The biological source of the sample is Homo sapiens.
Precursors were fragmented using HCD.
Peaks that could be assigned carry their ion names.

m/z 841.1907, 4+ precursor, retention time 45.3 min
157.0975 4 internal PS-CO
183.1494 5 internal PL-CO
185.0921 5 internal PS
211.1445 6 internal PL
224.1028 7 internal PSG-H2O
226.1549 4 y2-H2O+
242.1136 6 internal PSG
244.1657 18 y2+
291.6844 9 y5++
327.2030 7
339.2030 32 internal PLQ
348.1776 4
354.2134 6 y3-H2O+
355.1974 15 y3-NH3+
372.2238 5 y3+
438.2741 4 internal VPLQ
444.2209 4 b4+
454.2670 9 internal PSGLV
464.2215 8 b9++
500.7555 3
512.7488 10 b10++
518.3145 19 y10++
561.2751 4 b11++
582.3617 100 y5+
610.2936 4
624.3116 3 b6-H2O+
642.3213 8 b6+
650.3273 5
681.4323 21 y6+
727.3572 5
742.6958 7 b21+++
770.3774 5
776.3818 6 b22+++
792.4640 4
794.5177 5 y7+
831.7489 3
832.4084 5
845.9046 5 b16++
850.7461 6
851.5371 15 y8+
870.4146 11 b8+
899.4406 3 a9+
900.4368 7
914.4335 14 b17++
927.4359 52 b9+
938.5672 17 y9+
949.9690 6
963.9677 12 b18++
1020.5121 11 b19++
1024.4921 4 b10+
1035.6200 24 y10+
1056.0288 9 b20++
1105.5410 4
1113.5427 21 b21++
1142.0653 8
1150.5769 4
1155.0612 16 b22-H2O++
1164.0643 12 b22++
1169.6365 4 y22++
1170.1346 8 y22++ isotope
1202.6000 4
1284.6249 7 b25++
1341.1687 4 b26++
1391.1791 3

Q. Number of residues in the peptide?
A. It contains 32 residues.

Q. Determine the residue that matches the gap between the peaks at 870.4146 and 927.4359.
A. The observed gap, 57.0213, agrees with the residue mass of glycine (G), 57.0215.

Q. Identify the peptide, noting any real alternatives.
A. {"AESRPTPMGPPPTSHFHVLADTPSGLVPLQPK": "secure, 99%"}

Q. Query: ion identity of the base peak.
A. For m/z 582.3617, the assignment is y5+: the last 5 residues (PLQPK), charge 1+.

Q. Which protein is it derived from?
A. SWI/SNF complex subunit SMARCC2 (SMARCC2, Q8TAQ2), residues 516 to 547.